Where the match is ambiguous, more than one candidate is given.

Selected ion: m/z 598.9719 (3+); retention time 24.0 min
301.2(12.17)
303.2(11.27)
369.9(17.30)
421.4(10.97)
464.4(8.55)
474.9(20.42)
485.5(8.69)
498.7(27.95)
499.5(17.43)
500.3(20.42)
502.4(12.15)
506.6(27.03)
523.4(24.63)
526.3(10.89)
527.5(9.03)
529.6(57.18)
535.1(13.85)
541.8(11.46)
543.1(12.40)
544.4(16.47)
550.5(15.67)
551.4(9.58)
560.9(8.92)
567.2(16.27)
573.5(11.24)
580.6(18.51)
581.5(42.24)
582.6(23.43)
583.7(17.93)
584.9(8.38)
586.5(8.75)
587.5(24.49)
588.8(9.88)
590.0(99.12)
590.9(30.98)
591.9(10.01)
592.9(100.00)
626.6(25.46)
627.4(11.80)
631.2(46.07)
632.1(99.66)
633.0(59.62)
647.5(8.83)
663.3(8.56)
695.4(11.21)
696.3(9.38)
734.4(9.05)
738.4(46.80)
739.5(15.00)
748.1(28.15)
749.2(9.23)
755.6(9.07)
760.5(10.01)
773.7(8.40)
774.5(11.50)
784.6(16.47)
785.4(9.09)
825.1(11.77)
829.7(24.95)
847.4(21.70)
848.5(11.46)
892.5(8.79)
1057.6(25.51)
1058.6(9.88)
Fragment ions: y4 at 502.4, y5 at 631.2, y7 at 847.4, y9 at 1057.6, y9(2+) at 529.6, y11(2+) at 626.6, y13(2+) at 748.1, y14(2+) at 829.7, b4 at 544.4, b6 at 738.4, b6(2+) at 369.9, b8(2+) at 474.9, b11(2+) at 647.5, b13(2+) at 760.5, b14(2+) at 825.1, b4-H2O at 526.3, b2 or b5(2+) at 301.2, parent-H2O(3+) at 592.9, b6 M+1 at 739.5, y7 M+1 at 848.5, y9 M+1 at 1058.6
Top hit: HYKDGHPITDELLEK
Confidence: high, 99%
Elemental formula: C80H123N21O26 | Theoretical neutral mass: 1793.8948 Da | Precursor error: -0.5 ppm | Protein: Neurolysin, mitochondrial (Nln, P42676) | Position in protein: 548-562 | Measured neutral mass: 1793.894 Da

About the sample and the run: This one is from Rattus norvegicus. Sample conditions: material: neonatal rat cardiomyocytes, membrane protein fraction. Peptides were generated by digestion with trypsin. Note that the instrument was Orbitrap Fusion Lumos. Fragment masses are of low resolution, good to about 0.5 m/z.